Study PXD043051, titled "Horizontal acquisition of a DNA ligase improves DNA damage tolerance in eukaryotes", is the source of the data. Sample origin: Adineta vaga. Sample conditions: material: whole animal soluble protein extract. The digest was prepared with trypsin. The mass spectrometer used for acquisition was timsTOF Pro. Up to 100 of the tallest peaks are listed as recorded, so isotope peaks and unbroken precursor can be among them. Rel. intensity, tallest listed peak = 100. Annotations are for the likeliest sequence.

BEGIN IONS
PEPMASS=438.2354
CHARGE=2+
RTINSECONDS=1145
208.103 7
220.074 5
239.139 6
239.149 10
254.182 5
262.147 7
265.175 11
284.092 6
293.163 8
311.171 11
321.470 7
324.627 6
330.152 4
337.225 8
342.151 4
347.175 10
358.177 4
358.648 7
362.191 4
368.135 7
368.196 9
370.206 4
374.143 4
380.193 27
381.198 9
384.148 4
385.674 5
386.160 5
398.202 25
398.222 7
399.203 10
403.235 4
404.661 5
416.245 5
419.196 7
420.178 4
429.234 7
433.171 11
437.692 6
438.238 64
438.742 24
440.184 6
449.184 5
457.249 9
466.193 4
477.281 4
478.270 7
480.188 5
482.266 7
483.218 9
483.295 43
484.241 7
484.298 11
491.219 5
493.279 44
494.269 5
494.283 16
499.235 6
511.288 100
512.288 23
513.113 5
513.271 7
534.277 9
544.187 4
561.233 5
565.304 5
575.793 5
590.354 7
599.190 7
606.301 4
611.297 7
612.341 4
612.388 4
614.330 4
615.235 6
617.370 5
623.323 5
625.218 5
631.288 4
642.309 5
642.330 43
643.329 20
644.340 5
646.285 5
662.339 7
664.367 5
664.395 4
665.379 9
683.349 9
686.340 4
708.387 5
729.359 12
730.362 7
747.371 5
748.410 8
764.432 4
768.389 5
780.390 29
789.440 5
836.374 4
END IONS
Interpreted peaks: 478.27 y4, 565.30 y5, 664.37 y6, 311.17 b3, 398.20 b4, 511.29 b5, 642.33 b6, 729.36 b7, 347.18 y3-H2O, 293.16 b3-H2O, 380.19 b4-H2O, 493.28 b5-H2O, 494.27 b5-NH3, 370.21 a4, 483.30 a5, 614.33 a6, 429.23 p-H2O^2, 438.24 p^2, 419.20 int. SLMS, 381.20 b4-H2O isotope, 399.20 b4 isotope, 438.74 p^2 isotope, 484.30 a5 isotope, 494.28 b5-H2O isotope, 512.29 b5 isotope, 643.33 b6 isotope, 730.36 b7 isotope
Interpretation: QT[Dehydrated]VSLMSK - 0.85
Elemental formula: C37H66N10O12S; Explained intensity: 55%; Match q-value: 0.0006; Order not fixed by the main ion series: Q1-T2